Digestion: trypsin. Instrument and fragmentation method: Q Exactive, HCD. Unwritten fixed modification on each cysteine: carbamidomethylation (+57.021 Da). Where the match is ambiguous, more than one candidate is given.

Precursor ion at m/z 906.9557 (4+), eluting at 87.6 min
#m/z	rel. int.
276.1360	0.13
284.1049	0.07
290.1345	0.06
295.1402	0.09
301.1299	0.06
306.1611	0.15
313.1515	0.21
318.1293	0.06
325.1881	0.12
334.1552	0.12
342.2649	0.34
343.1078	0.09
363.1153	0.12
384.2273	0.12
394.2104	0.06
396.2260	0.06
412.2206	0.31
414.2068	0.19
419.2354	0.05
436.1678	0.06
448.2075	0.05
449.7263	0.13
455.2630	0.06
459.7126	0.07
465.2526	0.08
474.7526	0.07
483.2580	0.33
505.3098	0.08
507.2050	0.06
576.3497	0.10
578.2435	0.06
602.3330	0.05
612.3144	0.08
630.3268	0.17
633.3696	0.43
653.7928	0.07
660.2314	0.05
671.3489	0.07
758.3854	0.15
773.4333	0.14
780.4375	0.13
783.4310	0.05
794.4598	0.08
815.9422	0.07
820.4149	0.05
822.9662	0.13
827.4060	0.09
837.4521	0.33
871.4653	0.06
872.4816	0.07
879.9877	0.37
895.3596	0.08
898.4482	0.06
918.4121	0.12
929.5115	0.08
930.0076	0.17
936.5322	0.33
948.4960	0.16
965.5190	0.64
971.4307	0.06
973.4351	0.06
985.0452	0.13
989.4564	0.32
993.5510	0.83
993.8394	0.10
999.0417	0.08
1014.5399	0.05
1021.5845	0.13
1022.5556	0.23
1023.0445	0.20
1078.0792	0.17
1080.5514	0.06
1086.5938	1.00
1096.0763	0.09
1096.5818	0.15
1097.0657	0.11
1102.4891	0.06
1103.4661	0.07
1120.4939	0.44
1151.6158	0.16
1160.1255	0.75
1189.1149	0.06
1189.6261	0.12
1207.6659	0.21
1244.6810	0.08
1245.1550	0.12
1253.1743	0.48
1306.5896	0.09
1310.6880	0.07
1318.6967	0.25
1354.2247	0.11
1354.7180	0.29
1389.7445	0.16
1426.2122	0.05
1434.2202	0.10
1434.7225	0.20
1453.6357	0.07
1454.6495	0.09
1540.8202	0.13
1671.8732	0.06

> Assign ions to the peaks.
505.3098	y_4
576.3497	y_5 +A
633.3696	y_6 +G
780.4375	y_7 +F
837.4521	y_8 +G
419.2354	y_8^2
965.5190	y_9 +Q
1080.5514	y_10 +D
1389.7445	y_13 +PVL
773.4333	y_14^2 +R
822.9662	y_15^2 +V
879.9877	y_16^2 +N
936.5322	y_17^2 +L
993.5510	y_18^2 +N
1086.5938	y_19^2 +W
1160.1255	y_20^2 +F
1253.1743	y_21^2 +W
1318.6967	y_22^2 +M
1434.2202	y_24^2 +CA
313.1515	b_3 +SPQ
412.2206	b_4 +V
483.2580	b_5 +A
630.3268	b_6 +F
758.3854	b_7 +Q
918.4121	b_8 +C
989.4564	b_9 +A
1120.4939	b_10 +M
1306.5896	b_11 +W
1453.6357	b_12 +F
948.4960	y_9-17
474.7526	y_9-17^2
871.4653	y_16-17^2
985.0452	y_18-17^2
1078.0792	y_19-17^2
1151.6158	y_20-17^2
295.1402	b_3-18
394.2104	b_4-18
465.2526	b_5-18
612.3144	b_6-18
971.4307	b_9-18
1102.4891	b_10-18
1103.4661	b_10-17
384.2273	a_4
455.2630	a_5
602.3330	a_6
276.1360	int FQ
290.1345	int MW-28
301.1299	int WN
306.1611	int WF-28
318.1293	int MW
325.1881	int PQV
334.1552	int WF
363.1153	int CAM
396.2260	int PQVA
436.1678	int FQC
507.2050	int AFQC
671.3489	int PQVAFQ
1434.7225	y_24^2+i
1454.6495	b_12+i

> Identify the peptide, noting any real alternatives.
SPQVAFQCAMWFWNLNVRPVLDQGFGATTRK
ID confidence: confident